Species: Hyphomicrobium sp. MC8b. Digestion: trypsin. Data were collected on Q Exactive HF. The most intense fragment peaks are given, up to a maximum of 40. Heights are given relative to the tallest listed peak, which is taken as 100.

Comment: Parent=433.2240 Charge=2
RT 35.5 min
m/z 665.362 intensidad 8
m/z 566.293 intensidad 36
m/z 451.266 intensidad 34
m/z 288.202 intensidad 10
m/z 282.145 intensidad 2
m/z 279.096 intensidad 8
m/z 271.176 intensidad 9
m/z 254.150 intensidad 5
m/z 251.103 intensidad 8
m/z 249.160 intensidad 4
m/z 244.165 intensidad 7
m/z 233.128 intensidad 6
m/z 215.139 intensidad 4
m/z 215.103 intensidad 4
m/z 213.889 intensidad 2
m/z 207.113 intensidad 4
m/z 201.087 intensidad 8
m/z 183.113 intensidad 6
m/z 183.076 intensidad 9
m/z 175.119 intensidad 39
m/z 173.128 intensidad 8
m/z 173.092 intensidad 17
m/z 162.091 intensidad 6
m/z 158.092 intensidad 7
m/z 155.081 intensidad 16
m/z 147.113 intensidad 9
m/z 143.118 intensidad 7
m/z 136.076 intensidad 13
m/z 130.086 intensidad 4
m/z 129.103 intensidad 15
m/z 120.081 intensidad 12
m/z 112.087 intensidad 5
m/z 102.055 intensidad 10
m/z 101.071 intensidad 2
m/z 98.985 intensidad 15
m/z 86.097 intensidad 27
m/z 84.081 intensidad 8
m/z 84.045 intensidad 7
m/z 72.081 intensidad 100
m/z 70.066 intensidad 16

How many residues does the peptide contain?
7 residues long.

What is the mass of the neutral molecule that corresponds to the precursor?
864.433 Da; that is (m/z − 1.00728) times 2.

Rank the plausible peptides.
1) EAVDYLR, near certain, 99%

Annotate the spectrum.
imm(V): 72.081
imm(E-H2O): 84.045
imm(L/I): 86.097
a1+: 102.055
imm(R-NH3): 112.087
imm(Y): 136.076
y1-NH3+: 158.092
a2+: 173.092
y1+: 175.119
b2-H2O+: 183.076
b2+: 201.087
int. VD: 215.103
int. DY-CO: 251.103
y2-NH3+: 271.176
int. DY: 279.096
b3-H2O+: 282.145
y2+: 288.202
y3+: 451.266
y4+: 566.293
y5+: 665.362